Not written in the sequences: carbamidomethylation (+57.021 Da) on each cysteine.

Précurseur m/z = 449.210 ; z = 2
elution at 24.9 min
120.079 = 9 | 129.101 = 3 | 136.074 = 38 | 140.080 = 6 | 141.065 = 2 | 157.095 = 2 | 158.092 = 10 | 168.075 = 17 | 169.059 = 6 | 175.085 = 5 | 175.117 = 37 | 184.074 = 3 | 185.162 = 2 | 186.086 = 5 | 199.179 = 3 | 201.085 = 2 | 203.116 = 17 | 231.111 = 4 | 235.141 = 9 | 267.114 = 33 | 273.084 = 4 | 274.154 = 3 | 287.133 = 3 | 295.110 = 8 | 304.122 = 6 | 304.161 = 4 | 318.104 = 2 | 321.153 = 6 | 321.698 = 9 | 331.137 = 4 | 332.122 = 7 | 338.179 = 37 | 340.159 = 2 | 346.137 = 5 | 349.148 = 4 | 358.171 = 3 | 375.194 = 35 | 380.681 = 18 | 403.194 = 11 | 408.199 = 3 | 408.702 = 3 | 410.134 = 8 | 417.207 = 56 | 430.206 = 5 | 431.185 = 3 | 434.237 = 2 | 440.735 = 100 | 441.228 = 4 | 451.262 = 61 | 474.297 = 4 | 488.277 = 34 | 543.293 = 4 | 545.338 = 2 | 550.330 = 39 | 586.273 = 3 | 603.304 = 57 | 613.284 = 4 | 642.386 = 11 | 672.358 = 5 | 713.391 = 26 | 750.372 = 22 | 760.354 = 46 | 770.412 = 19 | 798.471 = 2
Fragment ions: 175.117 [y1], 304.161 [y2], 375.194 [y3], 488.277 [y4], 603.304 [y5], 750.372 [y6], 295.110 [b2], 410.134 [b3], 158.092 [y1-NH3], 287.133 [y2-NH3], 358.171 [y3-NH3], 586.273 [y5-NH3], 231.111 [b2-CH4SO], 346.137 [b3-CH4SO], 267.114 [a2], 417.207 [parent-CH4SO++], 120.079 [immonium F]
Assignment: M(+15.99)FDIAER (confidence 99%)
Mods: oxidation on M1 | Formula: C38H60N10O13S | Matched intensity: 36% | Order not shown by the fragments: none
Probably co-isolated: QGYVIYR (2+, m/z 449.74): 186.086 [b2], 338.179 [y2], 349.148 [b3], 451.262 [y3], 550.330 [y4], 713.391 [y5], 770.412 [y6]

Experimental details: The sample was digested using trypsin. MS instrument: Orbitrap Exploris 480 | fragmentation: HCD.